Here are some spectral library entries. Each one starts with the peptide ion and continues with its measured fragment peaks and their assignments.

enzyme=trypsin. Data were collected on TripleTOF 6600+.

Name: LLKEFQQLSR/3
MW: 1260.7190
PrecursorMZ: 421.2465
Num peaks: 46
120.079 12 imm F
129.098 12
176.018 15
181.098 9
199.182 21 a2
200.181 9
204.952 21
228.934 57
246.941 74
247.948 11
251.121 15
262.152 21 y2
288.954 100
306.967 24
307.010 63
329.158 12
360.937 27
375.239 12 y3
402.948 21
403.956 45
476.227 15
503.287 41 y4
509.758 12
540.247 18
547.291 15
563.321 36
574.826 30 y9^2
575.309 24
595.329 12
647.362 9
672.391 9
687.321 15
710.388 16
715.454 6
722.358 15
759.449 6 b6
767.274 3
767.333 3
774.411 6
778.398 3
778.448 6
887.483 6 b7
890.427 12 y7-NH3
907.453 21 y7
1035.556 56 y8
1055.456 3
P(correct): 0.99